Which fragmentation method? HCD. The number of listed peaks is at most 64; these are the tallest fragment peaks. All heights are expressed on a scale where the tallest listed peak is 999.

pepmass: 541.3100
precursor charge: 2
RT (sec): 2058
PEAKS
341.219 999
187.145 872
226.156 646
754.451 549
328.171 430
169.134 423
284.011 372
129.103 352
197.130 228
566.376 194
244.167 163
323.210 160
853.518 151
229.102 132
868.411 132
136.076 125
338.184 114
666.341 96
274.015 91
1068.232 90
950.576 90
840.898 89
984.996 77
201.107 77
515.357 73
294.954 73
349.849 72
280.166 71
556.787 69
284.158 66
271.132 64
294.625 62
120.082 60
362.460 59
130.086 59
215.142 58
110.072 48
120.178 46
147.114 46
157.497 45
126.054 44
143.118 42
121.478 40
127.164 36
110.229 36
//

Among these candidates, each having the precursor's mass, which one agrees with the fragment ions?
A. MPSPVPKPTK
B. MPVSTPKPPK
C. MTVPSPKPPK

B (MPVSTPKPPK). b and y ions matched to peaks: 4 for A, 8 for B and 5 for C.

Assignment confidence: 99%
Peak identities: y3 (341.22), y2-18 (226.16), y7 (754.45), b3 (328.17), y1-18 (129.10), y2 (244.17), y3-18 (323.21), y8 (853.52), b2 (229.10), y9 (950.58), a2 (201.11), y1-17 (130.09), y1 (147.11)